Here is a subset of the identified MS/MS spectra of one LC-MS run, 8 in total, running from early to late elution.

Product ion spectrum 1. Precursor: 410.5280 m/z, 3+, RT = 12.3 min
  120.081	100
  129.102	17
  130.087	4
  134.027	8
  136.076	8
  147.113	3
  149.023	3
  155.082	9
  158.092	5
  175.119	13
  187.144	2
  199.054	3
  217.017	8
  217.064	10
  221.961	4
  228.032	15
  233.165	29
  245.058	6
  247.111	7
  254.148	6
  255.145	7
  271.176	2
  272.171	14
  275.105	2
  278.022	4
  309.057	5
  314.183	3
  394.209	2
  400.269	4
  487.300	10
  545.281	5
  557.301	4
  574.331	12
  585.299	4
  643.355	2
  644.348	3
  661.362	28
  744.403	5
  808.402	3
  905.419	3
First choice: FIC[+58.0055]M[+15.9949]SSSKPR
Assignment confidence: 0.90
Annotated peaks:
mz,ion
120.081,immonium F
158.092,y1-NH3
175.119,y1
233.165,a2
247.111,int(IC[+58.0055]-CO)
255.145,y2-NH3
272.171,y2
275.105,int(IC[+58.0055])
309.057,int(C[+58.0055]M[+15.9949])
400.269,y3
487.300,y4
557.301,y5-NH3
574.331,y5
643.355,y6-H2O
661.362,y6
744.403,y7-CH4SO
808.402,y7
905.419,y8-CH4SO

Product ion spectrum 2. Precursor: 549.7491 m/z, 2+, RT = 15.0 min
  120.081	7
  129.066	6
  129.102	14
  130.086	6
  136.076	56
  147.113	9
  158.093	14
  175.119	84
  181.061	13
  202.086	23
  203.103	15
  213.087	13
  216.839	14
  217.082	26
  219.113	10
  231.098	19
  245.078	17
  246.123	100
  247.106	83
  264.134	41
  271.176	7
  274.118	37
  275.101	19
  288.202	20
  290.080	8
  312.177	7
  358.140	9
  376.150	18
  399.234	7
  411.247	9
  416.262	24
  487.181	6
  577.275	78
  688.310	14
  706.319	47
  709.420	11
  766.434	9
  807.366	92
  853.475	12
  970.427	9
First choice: QYTEC[+58.0055]QLR
Assignment confidence: 0.90
Annotated peaks:
mz,ion
136.076,immonium Y
158.093,y1-NH3
175.119,y1
203.103,int(TE-CO)
213.087,int(TE-H2O)
231.098,int(TE)
264.134,a2
271.176,y2-NH3
274.118,b2-H2O
275.101,b2-NH3
288.202,y2
290.080,int(C[+58.0055]Q)
376.150,b3-NH3
399.234,y3-NH3
416.262,y3
577.275,y4
688.310,y5-H2O
706.319,y5
807.366,y6
970.427,y7

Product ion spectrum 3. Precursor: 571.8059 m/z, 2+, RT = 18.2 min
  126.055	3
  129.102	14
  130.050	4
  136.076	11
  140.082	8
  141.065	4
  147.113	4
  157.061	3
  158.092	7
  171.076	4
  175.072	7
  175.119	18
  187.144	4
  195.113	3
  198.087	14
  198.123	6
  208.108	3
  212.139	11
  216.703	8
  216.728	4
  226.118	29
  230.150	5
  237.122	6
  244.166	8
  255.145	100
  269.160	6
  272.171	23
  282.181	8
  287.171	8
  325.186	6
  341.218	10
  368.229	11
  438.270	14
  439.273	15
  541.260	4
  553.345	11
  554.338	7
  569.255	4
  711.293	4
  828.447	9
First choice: GTGVPEDGGLIK
Assignment confidence: 0.90
Formula: C49H83N13O18 | Error: -0.6 ppm
Annotated peaks:
mz,ion
129.102,y1-H2O
141.065,b2-H2O
147.113,y1
198.087,b3-H2O
541.260,b6
828.447,y8

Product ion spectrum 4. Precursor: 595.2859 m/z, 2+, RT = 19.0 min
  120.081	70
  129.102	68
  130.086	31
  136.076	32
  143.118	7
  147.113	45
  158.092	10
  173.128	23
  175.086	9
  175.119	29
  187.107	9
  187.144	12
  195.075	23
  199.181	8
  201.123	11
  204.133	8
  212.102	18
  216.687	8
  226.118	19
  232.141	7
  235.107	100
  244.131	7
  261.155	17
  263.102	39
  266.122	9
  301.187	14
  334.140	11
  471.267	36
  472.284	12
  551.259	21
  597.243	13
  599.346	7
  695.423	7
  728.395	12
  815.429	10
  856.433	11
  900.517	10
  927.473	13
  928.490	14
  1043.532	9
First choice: DFAC[+58.0055]VHQALK
Assignment confidence: 0.90
Annotated peaks:
mz,ion
120.081,immonium F
129.102,y1-H2O
130.086,y1-NH3
147.113,y1
235.107,a2
263.102,b2
334.140,b3
695.423,y6
856.433,y7
927.473,y8

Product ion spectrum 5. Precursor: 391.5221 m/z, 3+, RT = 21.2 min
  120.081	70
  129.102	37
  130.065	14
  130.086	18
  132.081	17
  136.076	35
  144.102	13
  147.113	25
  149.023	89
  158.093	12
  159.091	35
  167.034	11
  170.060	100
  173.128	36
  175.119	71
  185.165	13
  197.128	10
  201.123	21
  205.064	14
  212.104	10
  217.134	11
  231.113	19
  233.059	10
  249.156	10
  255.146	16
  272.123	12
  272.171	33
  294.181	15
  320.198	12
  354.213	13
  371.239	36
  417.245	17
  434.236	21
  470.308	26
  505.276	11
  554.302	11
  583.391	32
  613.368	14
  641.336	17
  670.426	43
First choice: WC[+58.0055]ALSHLER
Assignment confidence: 0.90
Annotated peaks:
mz,ion
158.093,y1-NH3
159.091,immonium W
175.119,y1
417.245,y3
554.302,y4
641.336,y5

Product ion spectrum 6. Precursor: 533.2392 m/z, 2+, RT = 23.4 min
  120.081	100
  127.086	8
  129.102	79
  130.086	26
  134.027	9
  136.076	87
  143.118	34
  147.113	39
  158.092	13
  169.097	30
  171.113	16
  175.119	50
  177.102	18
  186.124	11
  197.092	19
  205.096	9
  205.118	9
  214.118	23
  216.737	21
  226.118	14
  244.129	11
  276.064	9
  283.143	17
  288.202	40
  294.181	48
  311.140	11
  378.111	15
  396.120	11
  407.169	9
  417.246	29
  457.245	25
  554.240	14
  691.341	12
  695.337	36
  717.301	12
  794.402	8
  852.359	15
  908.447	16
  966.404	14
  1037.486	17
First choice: VNC[+58.0055]SFYFK
Assignment confidence: 0.90
Annotated peaks:
mz,ion
120.081,immonium F
129.102,y1-H2O
130.086,y1-NH3
136.076,immonium Y
147.113,y1
186.124,a2
197.092,b2-NH3
214.118,b2
276.064,int(NC[+58.0055])
283.143,int(FY-CO)
294.181,y2
311.140,int(FY)
378.111,int(C[+58.0055]SF-H2O)
396.120,int(C[+58.0055]SF)
457.245,y3
691.341,y5
852.359,y6
966.404,y7
Apparently also in the isolation window: LGFDKENVYDELR, charge 3, m/z 533.27; its peaks: b2 171.113, y1 175.119, y2 288.202, y3 417.246, y5 695.337, y6 794.402, y7 908.447, y8 1037.486

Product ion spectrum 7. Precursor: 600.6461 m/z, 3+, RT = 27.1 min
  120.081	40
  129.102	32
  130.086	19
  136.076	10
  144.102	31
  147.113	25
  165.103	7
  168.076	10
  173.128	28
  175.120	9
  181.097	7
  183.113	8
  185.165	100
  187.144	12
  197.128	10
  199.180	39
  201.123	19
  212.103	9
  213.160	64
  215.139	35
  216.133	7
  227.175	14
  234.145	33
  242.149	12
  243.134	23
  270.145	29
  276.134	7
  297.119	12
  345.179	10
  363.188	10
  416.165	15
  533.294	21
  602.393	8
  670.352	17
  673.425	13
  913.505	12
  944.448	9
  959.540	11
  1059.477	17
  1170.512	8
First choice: VLISSLQDC[+58.0055]LHGIESK
Assignment confidence: 0.90
Annotated peaks:
mz,ion
129.102,y1-H2O
130.086,y1-NH3
147.113,y1
173.128,int(IS-CO)
183.113,int(IS-H2O)
185.165,a2
199.180,int(LI-CO)
201.123,int(IS)
213.160,b2
215.139,int(IE-CO)
216.133,y2-H2O
227.175,int(LI)
234.145,y2
242.149,int(LQ)
243.134,int(IE)
345.179,y3-H2O
363.188,y3
533.294,y5
670.352,y6
944.448,y8
1059.477,y9
1170.512,y10-NH3

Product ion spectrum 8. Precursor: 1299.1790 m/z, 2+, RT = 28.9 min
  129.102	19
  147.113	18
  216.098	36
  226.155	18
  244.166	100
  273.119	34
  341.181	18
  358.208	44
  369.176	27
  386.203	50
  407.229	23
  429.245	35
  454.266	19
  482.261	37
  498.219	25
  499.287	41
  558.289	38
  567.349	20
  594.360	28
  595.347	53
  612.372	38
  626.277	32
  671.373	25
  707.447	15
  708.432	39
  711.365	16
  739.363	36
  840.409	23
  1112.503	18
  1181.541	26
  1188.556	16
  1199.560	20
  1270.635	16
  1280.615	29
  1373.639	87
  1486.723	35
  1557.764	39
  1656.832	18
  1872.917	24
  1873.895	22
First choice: NTGLLLLSEVALGQC[+58.0055]NELLEANPK
Assignment confidence: 0.90
Annotated peaks:
mz,ion
129.102,y1-H2O
147.113,y1
216.098,b2
226.155,y2-H2O
244.166,y2
273.119,b3
341.181,y3-NH3
358.208,y3
369.176,b4-NH3
386.203,b4
429.245,y4
482.261,b5-NH3
499.287,b5
558.289,y5
594.360,b6-H2O
595.347,b6-NH3
612.372,b6
671.373,y6
707.447,b7-H2O
708.432,b7-NH3
1188.556,y10
1373.639,y12
1486.723,y13
1557.764,y14
1656.832,y15
1872.917,y17

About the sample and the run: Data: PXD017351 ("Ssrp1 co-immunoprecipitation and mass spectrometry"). Source organism: Mus musculus. The study asks how the histone H2A/H2B chaperone FACT silences endogenous retroviruses in mouse embryonic stem cells. To find Ssrp1 interaction partners, HA-tagged Ssrp1 was immunoprecipitated from mouse embryonic stem cells and compared with cells expressing the HA tag alone. Conditions of this sample: strain: E14 embryonic stem cells; material: cells; treatment: control: 3HA tag only (empty pCAG-3HA); extract: anti-HA immunoprecipitation. Proteolysis was carried out with trypsin. Tandem mass spectra were obtained on Q Exactive by means of HCD fragmentation.